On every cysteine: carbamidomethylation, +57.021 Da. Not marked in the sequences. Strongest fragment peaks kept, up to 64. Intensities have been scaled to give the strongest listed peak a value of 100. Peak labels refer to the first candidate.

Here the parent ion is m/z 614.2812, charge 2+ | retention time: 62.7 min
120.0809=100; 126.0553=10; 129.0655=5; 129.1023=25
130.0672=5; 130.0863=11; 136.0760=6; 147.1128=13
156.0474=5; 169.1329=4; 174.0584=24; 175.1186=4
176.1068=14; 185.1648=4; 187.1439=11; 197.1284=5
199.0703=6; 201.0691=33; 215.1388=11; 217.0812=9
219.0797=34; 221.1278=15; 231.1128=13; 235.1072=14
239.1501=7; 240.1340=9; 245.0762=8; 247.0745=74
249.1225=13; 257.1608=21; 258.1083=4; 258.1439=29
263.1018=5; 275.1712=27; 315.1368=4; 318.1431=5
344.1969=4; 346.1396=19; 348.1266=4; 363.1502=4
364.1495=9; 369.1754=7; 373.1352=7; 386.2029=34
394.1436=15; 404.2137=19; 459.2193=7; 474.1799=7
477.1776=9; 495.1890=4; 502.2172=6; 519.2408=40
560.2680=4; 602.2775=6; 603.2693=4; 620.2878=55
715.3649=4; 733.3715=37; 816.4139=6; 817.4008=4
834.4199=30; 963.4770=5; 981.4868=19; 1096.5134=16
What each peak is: 120.08 (imm(F)), 247.07 (b2), 620.29 (y5), 519.24 (y4), 733.37 (y6), 219.08 (a2), 386.20 (y3-H2O), 834.42 (y7), 258.14 (y2-NH3), 275.17 (y2), 129.10 (y1-H2O), 257.16 (y2-H2O), 346.14 (internal DFT-H2O), 404.21 (y3), 981.49 (y8), 1096.51 (y9), 221.13 (internal FT-CO), 394.14 (b3), 235.11 (internal DF-CO), 147.11 (y1), 231.11 (internal FT-H2O), 249.12 (internal FT), 215.14 (internal TL), 130.09 (y1-NH3), 187.14 (internal TL-CO), 364.15 (internal DFT), 477.18 (b4-H2O), 217.08 (internal TN(+0.98)), 245.08 (internal N(+0.98)E), 373.14 (internal N(+0.98)EQ), 474.18 (internal TN(+0.98)EQ), 502.22 (y4-NH3), 602.28 (y5-H2O), 816.41 (y7-H2O), 199.07 (internal TN(+0.98)-H2O), 963.48 (y8-H2O), 263.10 (internal DF), 197.13 (internal TL-H2O), 715.36 (y6-H2O), 817.40 (y7-NH3), 258.11 (internal EQ), 495.19 (b4)
Leading candidate: MDFTLTN(+0.98)EQK (99%)
Modified residues: deamidation on N7
Elemental formula: C52H82N12O20S
Theoretical neutral mass: 1226.5489 Da
Precursor error: -0.9 ppm
Matched intensity: 82%
Backbone bonds with an ion: 9 of 9
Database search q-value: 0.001
Order not shown by the fragments: none

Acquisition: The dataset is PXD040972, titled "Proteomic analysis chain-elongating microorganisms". The sample: organism: Clostridium kluyveri-dominated enrichment culture; material: cell pellet; medium: mineral medium. The protease used was trypsin. Data were collected with HCD fragmentation on Q Exactive.